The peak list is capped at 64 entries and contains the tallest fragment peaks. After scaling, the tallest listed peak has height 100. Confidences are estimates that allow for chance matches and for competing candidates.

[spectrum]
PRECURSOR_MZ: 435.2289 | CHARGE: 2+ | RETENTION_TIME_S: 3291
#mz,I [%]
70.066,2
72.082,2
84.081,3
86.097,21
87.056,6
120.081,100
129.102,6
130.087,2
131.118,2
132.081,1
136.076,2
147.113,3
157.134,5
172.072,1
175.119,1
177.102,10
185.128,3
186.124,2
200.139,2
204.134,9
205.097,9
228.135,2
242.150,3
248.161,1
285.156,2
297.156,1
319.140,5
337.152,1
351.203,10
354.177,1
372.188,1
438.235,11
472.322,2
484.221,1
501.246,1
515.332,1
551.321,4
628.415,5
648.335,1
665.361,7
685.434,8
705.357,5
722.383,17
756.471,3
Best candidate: FGNLSFGK
Estimated confidence: 99%
Next best: n/a
Calculated mass: 868.4443 Da; Share of listed intensity explained: 84%; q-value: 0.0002; Protein match: Large ribosomal subunit protein bL31 (rpmE, A0A3G8M482); Precursor neutral mass: 868.443 Da; Residues whose order the peaks leave open: none
What each peak is: 84.081 is Imm-K-NH3, 86.097 is Imm-L/I, 87.056 is Imm-N, 120.081 is Imm-F, 129.102 is y1-H2O, 130.087 is y1-NH3, 147.113 is y1, 172.072 is GN internal, 177.102 is a2, 186.124 is y2-H2O, 200.139 is NL-CO internal, 204.134 is y2, 205.097 is b2, 228.135 is NL internal, 285.156 is GNL internal, 319.140 is b3, 351.203 is y3, 372.188 is GNLS internal, 438.235 is y4, 501.246 is b5-H2O, 551.321 is y5, 648.335 is y6-NH3, 665.361 is y6, 705.357 is y7-NH3, 722.383 is y7

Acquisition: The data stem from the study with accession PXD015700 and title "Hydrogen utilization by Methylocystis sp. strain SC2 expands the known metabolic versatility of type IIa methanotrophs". The sample is from Methylocystis hydrogenophila. The sample: strain: SC2; material: cells. Proteins were digested with trypsin. Data acquired on Q Exactive.